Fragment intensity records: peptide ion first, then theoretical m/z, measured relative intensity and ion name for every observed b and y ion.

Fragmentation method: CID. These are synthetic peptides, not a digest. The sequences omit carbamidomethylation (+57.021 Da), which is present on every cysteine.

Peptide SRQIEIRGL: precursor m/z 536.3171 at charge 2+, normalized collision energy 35
189.123;0.022 "y2"
243.145;0.010 "b4^2"
244.140;0.091 "b2"
294.179;0.006 "y5^2"
307.666;0.004 "b5^2"
345.224;0.135 "y3"
364.208;0.018 "b6^2"
372.199;0.036 "b3"
414.751;0.016 "y7^2"
442.259;0.434 "b7^2"
458.309;1.000 "y4"
470.770;0.190 "b8^2"
485.283;0.094 "b4"
492.801;0.047 "y8^2"
587.351;0.173 "y5"
614.326;0.921 "b5"
700.435;0.147 "y6"
727.410;0.143 "b6"
828.494;0.225 "y7"
883.511;0.001 "b7"
940.532;0.019 "b8"

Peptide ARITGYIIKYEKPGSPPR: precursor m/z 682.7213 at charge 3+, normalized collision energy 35
228.146;0.012 "b2"
257.143;0.008 "y5^2"
272.172;0.063 "y2"
305.669;0.012 "y6^2"
331.685;0.010 "b6^2"
341.230;0.014 "b3"
369.224;0.145 "y3"
369.716;0.145 "y7^2"
388.227;0.019 "b7^2"
434.238;0.014 "y8^2"
442.277;0.024 "b4"
444.769;0.037 "b8^2"
456.257;0.047 "y4"
499.299;0.034 "b5"
513.278;0.057 "y5"
515.769;0.080 "y9^2"
579.817;0.091 "y10^2"
590.348;0.145 "b10^2"
610.331;1.000 "y6"
636.359;0.059 "y11^2"
654.869;0.258 "b11^2"
662.362;0.269 "b6"
692.901;0.048 "y12^2"
718.917;0.365 "b12^2"
738.426;0.157 "y7"
767.443;0.052 "b13^2"
774.433;0.015 "y13^2"
775.446;0.213 "b7"
795.954;0.025 "b14^2"
839.470;0.103 "b15^2"
853.467;0.027 "y15^2"
867.468;0.196 "y8"
888.530;0.601 "b8"
910.009;0.041 "y16^2"
936.523;0.205 "b17^2"
1016.625;0.268 "b9"
1030.532;0.185 "y9"
1158.627;0.039 "y10"
1179.688;0.042 "b10"
1271.711;0.007 "y11"
1308.731;0.044 "b11"
1436.826;0.003 "b12"
1677.932;0.001 "b15"

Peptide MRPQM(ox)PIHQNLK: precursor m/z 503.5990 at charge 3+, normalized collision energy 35
147.113;0.023 "y1"
193.104;0.004 "b3^2"
257.134;0.018 "b4^2"
260.197;0.030 "y2"
288.149;0.179 "b2"
320.182;0.201 "y5^2"
330.651;0.447 "b5^2"
374.240;0.063 "y3"
376.724;0.023 "y6^2"
379.178;0.137 "b6^2"
385.202;0.021 "b3"
425.251;0.223 "y7^2"
435.720;0.376 "b7^2"
504.249;0.002 "b8^2"
513.260;0.186 "b4"
568.279;0.084 "b9^2"
611.324;0.429 "y10^2"
625.300;0.450 "b10^2"
639.357;1.000 "y5"
660.296;0.405 "b5"
681.842;0.672 "b11^2"
689.375;0.052 "y11^2"
752.441;0.053 "y6"
757.348;0.007 "b6"
849.494;0.310 "y7"
870.432;0.070 "b7"
996.530;0.012 "y8"
1007.491;0.005 "b8"
1135.550;0.002 "b9"

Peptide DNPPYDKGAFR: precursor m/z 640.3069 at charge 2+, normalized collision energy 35
230.077;0.026 "b2"
322.187;0.010 "y2"
327.130;0.004 "b3"
347.188;0.001 "y6^2"
393.224;0.003 "y3"
424.183;0.004 "b4"
428.719;0.003 "y7^2"
450.246;0.039 "y4"
477.246;0.053 "y8^2"
525.772;1.000 "y9^2"
553.251;0.003 "b10^2"
578.341;0.096 "y5"
582.793;0.397 "y10^2"
587.246;0.011 "b5"
693.368;0.015 "y6"
702.273;0.017 "b6"
830.368;0.002 "b7"
856.431;0.012 "y7"
953.484;0.100 "y8"
958.427;0.006 "b9"
1050.537;0.041 "y9"
1105.495;0.001 "b10"